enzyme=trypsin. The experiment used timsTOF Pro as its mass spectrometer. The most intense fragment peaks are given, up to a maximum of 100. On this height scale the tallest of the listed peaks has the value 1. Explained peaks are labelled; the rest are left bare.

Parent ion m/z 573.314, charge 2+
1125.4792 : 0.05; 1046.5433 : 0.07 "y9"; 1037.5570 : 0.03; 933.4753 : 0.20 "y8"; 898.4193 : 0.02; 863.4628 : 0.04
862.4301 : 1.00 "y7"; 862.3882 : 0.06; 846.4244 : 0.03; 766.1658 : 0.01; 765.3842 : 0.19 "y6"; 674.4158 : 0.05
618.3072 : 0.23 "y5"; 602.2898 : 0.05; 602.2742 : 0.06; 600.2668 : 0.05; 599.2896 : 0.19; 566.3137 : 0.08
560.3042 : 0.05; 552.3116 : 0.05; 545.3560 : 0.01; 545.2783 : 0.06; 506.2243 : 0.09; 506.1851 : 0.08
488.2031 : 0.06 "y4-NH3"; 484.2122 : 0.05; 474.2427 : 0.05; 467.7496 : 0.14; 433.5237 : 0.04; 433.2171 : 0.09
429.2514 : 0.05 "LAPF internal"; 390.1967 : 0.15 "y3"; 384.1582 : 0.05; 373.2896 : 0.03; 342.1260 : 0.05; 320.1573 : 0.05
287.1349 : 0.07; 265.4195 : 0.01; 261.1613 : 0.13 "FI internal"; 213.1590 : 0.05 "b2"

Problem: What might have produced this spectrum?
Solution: VLAPFIDENK [firm, 99%]

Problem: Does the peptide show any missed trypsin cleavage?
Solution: No, none.

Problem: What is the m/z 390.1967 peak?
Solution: m/z 390.1967 is due to y3, that is, the last 3 residues (ENK), charge 1+.

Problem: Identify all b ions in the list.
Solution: b2.

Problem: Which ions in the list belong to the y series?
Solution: y3, y5, y6, y7, y8 and y9.